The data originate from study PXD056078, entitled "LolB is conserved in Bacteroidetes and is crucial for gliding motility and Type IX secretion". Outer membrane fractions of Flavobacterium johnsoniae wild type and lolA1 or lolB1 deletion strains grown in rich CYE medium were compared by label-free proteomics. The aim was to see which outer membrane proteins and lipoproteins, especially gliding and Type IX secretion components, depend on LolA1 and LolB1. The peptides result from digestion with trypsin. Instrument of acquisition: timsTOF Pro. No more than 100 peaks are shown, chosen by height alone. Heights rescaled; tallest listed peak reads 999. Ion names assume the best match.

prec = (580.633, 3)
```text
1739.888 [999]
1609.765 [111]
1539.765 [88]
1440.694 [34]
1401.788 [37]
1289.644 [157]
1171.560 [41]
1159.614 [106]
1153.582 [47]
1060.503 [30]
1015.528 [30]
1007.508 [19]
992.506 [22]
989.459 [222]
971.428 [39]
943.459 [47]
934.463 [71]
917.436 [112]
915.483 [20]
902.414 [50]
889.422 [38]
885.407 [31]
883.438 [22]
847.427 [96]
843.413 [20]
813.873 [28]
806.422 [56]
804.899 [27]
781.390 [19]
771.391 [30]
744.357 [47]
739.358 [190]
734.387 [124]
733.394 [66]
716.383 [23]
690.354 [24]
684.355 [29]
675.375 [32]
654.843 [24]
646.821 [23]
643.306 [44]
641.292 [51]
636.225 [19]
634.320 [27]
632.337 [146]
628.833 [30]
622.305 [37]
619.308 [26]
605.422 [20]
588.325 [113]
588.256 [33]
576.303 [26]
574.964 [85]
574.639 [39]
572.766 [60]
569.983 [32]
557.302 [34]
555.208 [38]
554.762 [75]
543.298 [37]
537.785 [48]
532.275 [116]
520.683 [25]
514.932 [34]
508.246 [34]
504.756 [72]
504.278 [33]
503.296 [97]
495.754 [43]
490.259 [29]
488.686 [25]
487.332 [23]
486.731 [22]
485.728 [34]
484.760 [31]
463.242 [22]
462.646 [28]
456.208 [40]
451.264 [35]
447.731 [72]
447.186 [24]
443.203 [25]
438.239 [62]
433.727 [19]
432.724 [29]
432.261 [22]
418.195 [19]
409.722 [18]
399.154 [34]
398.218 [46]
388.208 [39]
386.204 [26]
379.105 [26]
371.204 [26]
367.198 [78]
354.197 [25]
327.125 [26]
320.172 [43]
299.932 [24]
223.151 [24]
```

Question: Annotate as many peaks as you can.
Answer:
b3-H2O	320.172
y6^2+	367.198
int. HIH	388.208
int. IHF	398.218
y3	432.261
b8-H2O^2+	438.239
int. HFAS	443.203
b4	451.264
b9-NH3^2+	495.754
y4	503.296
p-H2O^3+	574.639
p-NH3^3+	574.964
b5	588.325
b11^2+	619.308
y5	632.337
y6	733.394
y14-H2O^2+	804.899
b7	806.422
y7	847.427
y8-NH3	917.436
y8	934.463
b9	1007.508
y11	1289.644
y13	1539.765
y14-NH3	1609.765
p	1739.888

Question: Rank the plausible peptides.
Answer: LSHIHFASNTEAEKR
Confidence in the match: very high, 99%
Lower-ranked matches: none close

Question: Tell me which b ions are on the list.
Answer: b4, b5, b7, b9 and b11.

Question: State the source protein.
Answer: UDP-N-acetylglucosamine 2-epimerase (Fjoh_0304, A5FN73), residues 141 to 155.

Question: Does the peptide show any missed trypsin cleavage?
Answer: 1, namely after K14.